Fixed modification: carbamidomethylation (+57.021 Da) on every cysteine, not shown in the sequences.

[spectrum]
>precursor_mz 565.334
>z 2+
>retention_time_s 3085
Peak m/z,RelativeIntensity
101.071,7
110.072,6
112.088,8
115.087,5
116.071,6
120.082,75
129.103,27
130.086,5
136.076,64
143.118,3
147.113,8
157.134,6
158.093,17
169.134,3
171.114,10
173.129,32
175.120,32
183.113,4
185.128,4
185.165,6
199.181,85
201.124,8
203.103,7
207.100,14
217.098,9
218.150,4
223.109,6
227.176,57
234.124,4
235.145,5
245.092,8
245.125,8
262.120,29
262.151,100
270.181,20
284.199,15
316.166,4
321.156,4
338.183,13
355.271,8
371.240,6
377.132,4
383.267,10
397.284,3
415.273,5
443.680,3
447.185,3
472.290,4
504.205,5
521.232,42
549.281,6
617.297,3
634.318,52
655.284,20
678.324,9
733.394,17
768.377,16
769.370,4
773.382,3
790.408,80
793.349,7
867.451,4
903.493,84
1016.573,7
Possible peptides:
  ILLGVIGSDSR 99%
Chemical formula: C49H88N14O16
Matched intensity: 59%
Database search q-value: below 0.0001
Precursor neutral mass: 1128.653 Da
Fragment ions:
ion	m/z
y1	175.120
y2	262.151
y5	521.232
y6	634.318
y7	733.394
y8	790.408
y9	903.493
y10	1016.573
b2	227.176
b4	397.284
y1-NH3	158.093
y2-NH3	245.125
y4-NH3	447.185
y5-NH3	504.205
y6-NH3	617.297
y8-NH3	773.382
a2	199.181
LG-CO internal	143.118
LG internal	171.114
LGV internal	270.181
LLG internal	284.199
LLGV internal	383.267
R-NH3 immonium	112.088

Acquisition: Conditions of this sample: material: cell pellet. Enzyme: trypsin. Source instrument: Q Exactive.